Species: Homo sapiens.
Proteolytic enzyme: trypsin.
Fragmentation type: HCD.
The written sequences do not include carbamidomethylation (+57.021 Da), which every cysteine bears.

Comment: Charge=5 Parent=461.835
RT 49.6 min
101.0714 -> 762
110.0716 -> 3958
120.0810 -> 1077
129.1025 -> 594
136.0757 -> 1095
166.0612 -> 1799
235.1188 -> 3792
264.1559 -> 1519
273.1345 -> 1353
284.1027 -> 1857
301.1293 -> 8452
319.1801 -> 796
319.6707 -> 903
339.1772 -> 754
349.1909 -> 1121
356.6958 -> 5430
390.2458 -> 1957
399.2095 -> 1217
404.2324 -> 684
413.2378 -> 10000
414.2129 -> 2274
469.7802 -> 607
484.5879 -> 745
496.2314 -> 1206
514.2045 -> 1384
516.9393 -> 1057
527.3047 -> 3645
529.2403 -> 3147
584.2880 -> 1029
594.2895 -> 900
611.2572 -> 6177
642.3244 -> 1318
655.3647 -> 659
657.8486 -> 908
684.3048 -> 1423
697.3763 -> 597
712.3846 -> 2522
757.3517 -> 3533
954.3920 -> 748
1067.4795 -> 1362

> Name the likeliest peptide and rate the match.
YHIDLDPHFNDILGQHSRK
Reliability: high, 99%
Other candidates: none close

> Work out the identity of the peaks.
y3 +SRK at 390.2458 | y4 +H at 527.3047 | y4^2+ at 264.1559 | y5 +Q at 655.3647 | y6 +G at 712.3846 | y6^2+ at 356.6958 | y7^2+ +L at 413.2378 | y8^2+ +I at 469.7802 | y11^2+ +FND at 657.8486 | y12^3+ +H at 484.5879 | y13^3+ +P at 516.9393 | b2 +YH at 301.1293 | b3 +I at 414.2129 | b4 +D at 529.2403 | b5 +L at 642.3244 | b6 +D at 757.3517 | b8^2+ +PH at 496.2314 | b11^2+ +FND at 684.3048 | y1-18 at 129.1025 | y5-18^2+ at 319.1801 | y5-17^2+ at 319.6707 | y7-18^2+ at 404.2324 | a2 at 273.1345 | PH internal at 235.1188 | HFND internal at 514.2045 | PHFND internal at 611.2572 | imm Q at 101.0714 | imm H at 110.0716 | imm F at 120.0810 | imm Y at 136.0757